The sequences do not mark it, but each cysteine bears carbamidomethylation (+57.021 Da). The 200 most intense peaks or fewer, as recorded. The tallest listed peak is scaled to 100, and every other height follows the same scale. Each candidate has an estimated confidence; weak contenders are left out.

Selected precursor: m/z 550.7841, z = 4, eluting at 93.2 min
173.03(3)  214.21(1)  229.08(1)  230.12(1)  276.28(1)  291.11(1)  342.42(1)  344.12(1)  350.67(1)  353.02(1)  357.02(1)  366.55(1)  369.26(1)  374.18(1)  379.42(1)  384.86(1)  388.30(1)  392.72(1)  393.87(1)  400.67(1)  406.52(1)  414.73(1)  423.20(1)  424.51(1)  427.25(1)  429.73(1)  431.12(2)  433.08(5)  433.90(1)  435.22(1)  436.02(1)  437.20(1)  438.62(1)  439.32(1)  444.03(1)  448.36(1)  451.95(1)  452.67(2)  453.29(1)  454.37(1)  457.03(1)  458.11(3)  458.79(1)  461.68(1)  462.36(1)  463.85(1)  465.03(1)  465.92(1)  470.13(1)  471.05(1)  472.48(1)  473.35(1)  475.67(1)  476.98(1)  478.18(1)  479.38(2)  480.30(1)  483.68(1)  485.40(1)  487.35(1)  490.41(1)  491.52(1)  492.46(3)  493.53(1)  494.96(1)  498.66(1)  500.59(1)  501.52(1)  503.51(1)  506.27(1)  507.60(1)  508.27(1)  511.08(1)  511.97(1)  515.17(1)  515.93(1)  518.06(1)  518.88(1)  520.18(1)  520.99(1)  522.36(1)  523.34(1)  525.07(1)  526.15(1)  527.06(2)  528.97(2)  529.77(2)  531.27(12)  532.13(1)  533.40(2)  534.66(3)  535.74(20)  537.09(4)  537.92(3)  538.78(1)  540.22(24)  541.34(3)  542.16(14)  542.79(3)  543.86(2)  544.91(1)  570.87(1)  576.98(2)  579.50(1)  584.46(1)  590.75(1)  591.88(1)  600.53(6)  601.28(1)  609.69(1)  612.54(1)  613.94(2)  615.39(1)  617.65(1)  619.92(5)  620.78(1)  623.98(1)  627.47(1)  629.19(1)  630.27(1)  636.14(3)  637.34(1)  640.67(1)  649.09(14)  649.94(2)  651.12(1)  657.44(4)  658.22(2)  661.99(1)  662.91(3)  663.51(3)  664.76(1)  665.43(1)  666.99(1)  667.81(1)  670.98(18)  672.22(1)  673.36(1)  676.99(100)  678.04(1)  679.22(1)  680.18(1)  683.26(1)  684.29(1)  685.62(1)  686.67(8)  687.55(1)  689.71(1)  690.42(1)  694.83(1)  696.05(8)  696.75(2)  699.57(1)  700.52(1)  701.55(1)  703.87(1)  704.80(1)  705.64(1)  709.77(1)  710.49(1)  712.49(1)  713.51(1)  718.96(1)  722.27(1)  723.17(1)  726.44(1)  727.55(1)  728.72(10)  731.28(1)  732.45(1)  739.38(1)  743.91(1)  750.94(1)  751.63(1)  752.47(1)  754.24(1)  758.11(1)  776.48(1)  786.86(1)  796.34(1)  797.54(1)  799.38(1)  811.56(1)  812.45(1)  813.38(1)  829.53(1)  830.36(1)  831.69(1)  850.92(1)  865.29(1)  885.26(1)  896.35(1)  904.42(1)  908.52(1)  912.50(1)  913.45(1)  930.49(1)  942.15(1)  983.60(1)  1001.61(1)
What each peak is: 479.38 [y8^2+], 600.53 [y10^2+ +LE], 636.14 [y11^2+ +A], 686.67 [y12^2+ +T], 458.11 [y12^3+], 619.92 [y16^3+], 676.99 [y18^3+ +GN], 173.03 [b1 +(carb)-E], 662.91 [b12-18^2+]
Sequence: (carb)-EGNERAETALEVFASRIHK
Estimated confidence: 75%
Measured neutral mass: 2199.107 Da

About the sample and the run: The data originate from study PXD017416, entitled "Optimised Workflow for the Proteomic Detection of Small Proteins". Organism of origin: Bacillus subtilis subsp. subtilis str. 168. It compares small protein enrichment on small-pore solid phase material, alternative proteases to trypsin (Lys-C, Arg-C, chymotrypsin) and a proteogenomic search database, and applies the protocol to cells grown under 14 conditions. Sample details: strain: 168 trp+; material: cells; extract: Lys-C digest; method: LTQ Orbitrap Elite, CID. Digestion enzyme: trypsin. Fragmentation: CID. Fragment m/z values are accurate only to about 0.5.